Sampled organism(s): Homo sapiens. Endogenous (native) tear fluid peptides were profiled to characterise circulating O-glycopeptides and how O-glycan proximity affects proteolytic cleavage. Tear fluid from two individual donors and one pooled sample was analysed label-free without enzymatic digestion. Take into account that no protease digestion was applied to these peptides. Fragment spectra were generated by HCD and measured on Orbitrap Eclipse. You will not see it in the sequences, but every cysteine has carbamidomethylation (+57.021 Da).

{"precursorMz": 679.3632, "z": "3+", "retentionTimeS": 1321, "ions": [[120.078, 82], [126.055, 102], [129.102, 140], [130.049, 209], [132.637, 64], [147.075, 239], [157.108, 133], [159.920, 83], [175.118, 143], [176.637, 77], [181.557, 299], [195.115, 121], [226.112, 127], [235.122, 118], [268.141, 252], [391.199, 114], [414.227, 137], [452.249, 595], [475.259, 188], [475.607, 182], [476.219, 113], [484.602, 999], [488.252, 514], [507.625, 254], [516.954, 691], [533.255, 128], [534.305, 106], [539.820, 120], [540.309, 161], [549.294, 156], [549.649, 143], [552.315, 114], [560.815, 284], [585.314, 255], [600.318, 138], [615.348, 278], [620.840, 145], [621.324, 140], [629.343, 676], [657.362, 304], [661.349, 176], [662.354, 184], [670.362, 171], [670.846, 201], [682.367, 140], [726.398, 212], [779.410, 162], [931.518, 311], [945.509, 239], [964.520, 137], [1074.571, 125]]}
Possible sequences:
#1 RPPKPGGHHRHPPPPPFQ, 0.90
Modified residues: none
Elemental formula: C94H138N32O20
Calculated monoisotopic mass: 2035.0765 Da
Intensity explained: 31%
Protein: Proline-rich protein 4 (PRR4, Q16378)
Residues: 72-89
Protein's organism: Homo sapiens
Neutral mass: 2035.068 Da
What each peak is:
- 120.078: immonium F
- 130.049: y1-NH3
- 147.075: y1
- 391.199: y3
- 488.252: y4
- 534.305: internal-PPKPGG
- 560.815: b10^2
- 585.314: y5
- 620.840: b11-NH3^2
- 629.343: b11^2
- 682.367: y6
- 726.398: b13^2
- 779.410: y7
- 945.509: b17^2
- 964.520: b9